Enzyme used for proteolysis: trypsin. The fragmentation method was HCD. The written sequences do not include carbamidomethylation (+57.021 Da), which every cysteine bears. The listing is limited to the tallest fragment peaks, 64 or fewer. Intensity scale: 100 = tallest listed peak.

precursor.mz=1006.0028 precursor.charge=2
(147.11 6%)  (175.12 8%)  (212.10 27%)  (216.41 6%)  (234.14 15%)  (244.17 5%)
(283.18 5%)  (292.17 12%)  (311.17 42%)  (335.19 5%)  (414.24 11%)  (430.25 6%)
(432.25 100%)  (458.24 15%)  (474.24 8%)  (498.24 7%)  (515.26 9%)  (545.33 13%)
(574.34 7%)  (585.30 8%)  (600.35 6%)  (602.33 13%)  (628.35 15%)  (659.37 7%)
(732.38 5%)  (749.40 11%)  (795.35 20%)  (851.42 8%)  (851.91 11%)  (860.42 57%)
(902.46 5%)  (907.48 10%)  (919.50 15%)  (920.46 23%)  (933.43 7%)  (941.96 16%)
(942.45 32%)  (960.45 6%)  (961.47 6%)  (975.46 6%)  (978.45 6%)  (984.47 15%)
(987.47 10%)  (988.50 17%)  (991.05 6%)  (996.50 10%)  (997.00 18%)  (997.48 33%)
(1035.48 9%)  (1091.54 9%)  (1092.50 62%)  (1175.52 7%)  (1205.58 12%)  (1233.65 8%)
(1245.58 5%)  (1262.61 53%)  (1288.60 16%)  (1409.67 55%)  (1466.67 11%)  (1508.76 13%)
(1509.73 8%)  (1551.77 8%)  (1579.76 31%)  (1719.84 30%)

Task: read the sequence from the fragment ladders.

The neutral mass is 2009.991 Da for the 2+ precursor at m/z 1006.0028.

The y ladder begins at 19.018 (water plus a proton) and is read from the C-terminus:
y1 147.11: +128.09 = K
y2 234.14: +87.03 = S
y3 335.19: +101.05 = T
y4 432.25: +97.06 = P
y5 545.33: +113.08 = L/I
y6 659.37: +114.04 = N
y8 920.46: +261.09 = a gap that may be C(+57.02) + T, or M(+15.99) + N (this step gives no order)
y9 1035.48: +115.02 = D
y10 1092.50: +57.02 = G
y11 1205.58: +113.08 = L/I
y12 1262.61: +57.03 = G
y13 1409.67: +147.06 = F
y14 1508.76: +99.09 = V
y16 1719.84: +211.08 = a gap that may be N + P (this step gives no order)
From the final y ion to the whole peptide (MH+): 291.16 = a gap that may be K + Y (this step gives no order)

The b series is read from the N-terminus and starts from a proton (1.007):
b2 292.17: +291.16 = a gap that may be K + Y (this step gives no order)
b? 602.33: +310.16 = a gap that this step does not resolve
b? 749.40: +147.07 = F
b? 919.50: +170.10 = a gap that may be A + V, or G + L/I (this step gives no order)
b? 1091.54: +172.04 = a gap that may be D + G (this step gives no order)
b? 1466.67: +375.13 = a gap that this step does not resolve
b? 1579.76: +113.09 = L/I

Together the steps give [291.16][211.08]VFGLGD[261.09]NLPTSK, with each open stretch written as its mass. Leu and Ile weigh the same, so both are written L.

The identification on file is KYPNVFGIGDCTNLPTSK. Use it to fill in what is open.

Gap 291.16 -> KY (291.158)
Gap 211.08 -> PN (211.096)
Gap 261.09 -> C(+57.02)T (261.078)
Total: 2009.988 Da calculated, 2009.991 Da from the precursor.

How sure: confident
Peaks accounted for: {"y1": 147.11, "y2": 234.14, "y3": 335.19, "y4": 432.25, "y5": 545.33, "y6": 659.37, "y8": 920.46, "y9": 1035.48, "y10": 1092.50, "y11": 1205.58, "y12": 1262.61, "y13": 1409.67, "y14": 1508.76, "y16": 1719.84, "y16^2": 860.42, "y17^2": 941.96, "b2": 292.17, "b5": 602.33, "b6": 749.40, "b8": 919.50, "b10": 1091.54, "b13": 1466.67, "b14": 1579.76, "y4-H2O": 414.24, "y12-NH3": 1245.58, "y16-H2O^2": 851.42, "y16-NH3^2": 851.91, "y17-NH3^2": 933.43, "b5-NH3": 585.30, "b6-NH3": 732.38, "a5": 574.34, "a14": 1551.77, "precursor-H2O^2": 997.00, "precursor-NH3^2": 997.48, "PN internal": 212.10, "PNV internal": 311.17, "PNVF internal": 458.24, "YPNV internal": 474.24, "PNVFG internal": 515.26, "PNVFGI internal": 628.35, "y17^2 M+1": 942.45}